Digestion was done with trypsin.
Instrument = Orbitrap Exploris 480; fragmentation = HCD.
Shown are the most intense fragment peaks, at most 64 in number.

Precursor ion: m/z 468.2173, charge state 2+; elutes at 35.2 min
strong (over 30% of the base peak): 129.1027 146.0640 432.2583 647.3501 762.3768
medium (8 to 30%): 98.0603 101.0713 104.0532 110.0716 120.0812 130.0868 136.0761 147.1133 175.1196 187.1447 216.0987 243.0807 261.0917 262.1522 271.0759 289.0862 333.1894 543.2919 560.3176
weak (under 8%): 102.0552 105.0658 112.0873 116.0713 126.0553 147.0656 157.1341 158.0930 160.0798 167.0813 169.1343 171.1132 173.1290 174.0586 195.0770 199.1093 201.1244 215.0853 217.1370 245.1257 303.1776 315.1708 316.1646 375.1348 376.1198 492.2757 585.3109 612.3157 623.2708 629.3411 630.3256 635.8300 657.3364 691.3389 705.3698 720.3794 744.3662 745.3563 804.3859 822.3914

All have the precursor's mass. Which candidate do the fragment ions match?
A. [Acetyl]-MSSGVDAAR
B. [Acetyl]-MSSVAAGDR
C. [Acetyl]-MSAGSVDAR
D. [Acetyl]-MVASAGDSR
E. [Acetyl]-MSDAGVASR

Which one? E, [Acetyl]-MSDAGVASR. Compare the matched b and y ions: 4 for A, 5 for B, 4 for C, 4 for D and 9 for E.

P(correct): 0.99
Peak annotations: 175.1196 y1, 262.1522 y2, 333.1894 y3, 432.2583 y4, 560.3176 y6, 762.3768 y8, 174.0586 b1, 261.0917 b2, 376.1198 b3, 158.0930 y1-NH3, 245.1257 y2-NH3, 316.1646 y3-NH3, 543.2919 y6-NH3, 657.3364 y7-H2O, 744.3662 y8-H2O, 745.3563 y8-NH3, 243.0807 b2-H2O, 146.0640 a1, 171.1132 VA internal, 104.0532 immonium M, 112.0873 immonium R-NH3, 147.0656 a1 iso1